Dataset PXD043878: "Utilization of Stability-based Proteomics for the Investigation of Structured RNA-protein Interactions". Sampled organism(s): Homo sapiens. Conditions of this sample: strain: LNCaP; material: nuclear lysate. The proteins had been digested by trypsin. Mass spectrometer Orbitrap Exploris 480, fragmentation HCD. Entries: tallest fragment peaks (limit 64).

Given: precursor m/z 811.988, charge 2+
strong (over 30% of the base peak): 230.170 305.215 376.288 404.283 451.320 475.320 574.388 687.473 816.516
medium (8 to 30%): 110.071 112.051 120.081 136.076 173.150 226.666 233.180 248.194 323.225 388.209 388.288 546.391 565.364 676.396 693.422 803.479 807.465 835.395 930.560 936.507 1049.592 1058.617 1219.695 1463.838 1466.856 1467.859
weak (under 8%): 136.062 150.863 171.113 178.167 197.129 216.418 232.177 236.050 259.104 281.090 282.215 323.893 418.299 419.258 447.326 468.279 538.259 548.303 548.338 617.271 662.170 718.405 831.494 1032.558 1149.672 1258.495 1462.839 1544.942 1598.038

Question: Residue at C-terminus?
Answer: Lysine, symbol K.

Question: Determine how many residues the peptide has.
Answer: It has 9 residues.

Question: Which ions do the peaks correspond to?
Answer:
m/z 451.320: y1+
m/z 565.364: y2+
m/z 693.422: y3+
m/z 807.465: y4+
m/z 936.507: y5+
m/z 1049.592: y6+
m/z 1219.695: y8+
m/z 404.283: b1+
m/z 475.320: b2+
m/z 574.388: b3+
m/z 687.473: b4+
m/z 816.516: b5+
m/z 930.560: b6+
m/z 1058.617: b7+
m/z 548.338: y2-NH3+
m/z 676.396: y3-NH3+
m/z 1032.558: y6-NH3+
m/z 376.288: a1+
m/z 447.326: a2+
m/z 546.391: a3+
m/z 803.479: prec-NH3++
m/z 171.113: int. AV
m/z 305.215: whole tag

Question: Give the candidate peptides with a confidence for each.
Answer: (+304.21)-VAVLENQNK(+304.21)
Confidence: secure

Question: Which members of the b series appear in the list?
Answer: b1, b2, b3, b4, b5, b6 and b7.

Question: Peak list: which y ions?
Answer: y1, y2, y3, y4, y5, y6 and y8.